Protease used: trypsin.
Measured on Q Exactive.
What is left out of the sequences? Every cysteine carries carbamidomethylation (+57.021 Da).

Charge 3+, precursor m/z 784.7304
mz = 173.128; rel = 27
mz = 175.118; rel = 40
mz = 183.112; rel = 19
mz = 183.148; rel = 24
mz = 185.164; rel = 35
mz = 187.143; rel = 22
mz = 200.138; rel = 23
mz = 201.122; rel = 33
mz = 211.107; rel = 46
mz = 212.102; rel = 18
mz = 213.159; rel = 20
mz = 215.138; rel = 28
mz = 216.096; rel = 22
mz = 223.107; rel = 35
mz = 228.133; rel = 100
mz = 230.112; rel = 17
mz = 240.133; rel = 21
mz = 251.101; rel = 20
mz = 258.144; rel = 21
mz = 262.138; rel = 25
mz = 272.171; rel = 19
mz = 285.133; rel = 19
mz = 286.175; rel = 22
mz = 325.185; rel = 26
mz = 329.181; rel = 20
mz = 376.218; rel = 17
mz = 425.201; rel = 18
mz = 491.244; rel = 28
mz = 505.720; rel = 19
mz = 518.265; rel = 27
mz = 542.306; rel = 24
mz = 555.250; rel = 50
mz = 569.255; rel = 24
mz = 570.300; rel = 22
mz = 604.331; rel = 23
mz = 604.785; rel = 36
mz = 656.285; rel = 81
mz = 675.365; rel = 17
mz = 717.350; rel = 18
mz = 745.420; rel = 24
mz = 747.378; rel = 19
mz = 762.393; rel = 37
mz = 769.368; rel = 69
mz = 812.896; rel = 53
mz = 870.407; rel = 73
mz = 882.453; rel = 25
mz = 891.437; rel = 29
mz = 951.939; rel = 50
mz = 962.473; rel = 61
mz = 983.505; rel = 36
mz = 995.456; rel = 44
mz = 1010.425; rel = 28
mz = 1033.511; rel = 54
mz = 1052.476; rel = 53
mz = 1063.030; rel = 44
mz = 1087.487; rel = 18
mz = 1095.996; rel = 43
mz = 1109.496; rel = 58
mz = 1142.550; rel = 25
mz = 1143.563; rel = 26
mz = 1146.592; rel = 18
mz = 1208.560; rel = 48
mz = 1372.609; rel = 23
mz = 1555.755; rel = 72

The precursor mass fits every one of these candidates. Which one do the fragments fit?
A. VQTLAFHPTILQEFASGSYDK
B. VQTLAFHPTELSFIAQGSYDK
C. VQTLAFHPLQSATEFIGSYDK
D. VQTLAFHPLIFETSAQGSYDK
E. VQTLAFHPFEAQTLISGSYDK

Final answer: E, VQTLAFHPFEAQTLISGSYDK. The number of matched b and y ions is 9 for A, 8 for B, 9 for C, 8 for D and 12 for E.

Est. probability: 99%
Peak identities: 262.138 = y(2); 425.201 = y(3); 569.255 = y(5); 285.133 = y(5)(2+); 656.285 = y(6); 769.368 = y(7); 882.453 = y(8); 983.505 = y(9); 1555.755 = y(14); 1063.030 = y(19)(2+); 228.133 = b(2); 329.181 = b(3); 211.107 = b(2)-17; 200.138 = a(2); 240.133 = ISG-18 internal; 258.144 = ISG internal; 286.175 = TLA internal
Probable second peptide in the scan: TPNAHTDSWVVIAAESAIDTQK [z=3] - 376.218 = y(3); 491.244 = y(4); 604.331 = y(5); 675.365 = y(6); 762.393 = y(7); 891.437 = y(8); 962.473 = y(9); 1010.425 = b(9); 1033.511 = y(10); 1109.496 = b(10); 1146.592 = y(11); 1208.560 = b(11)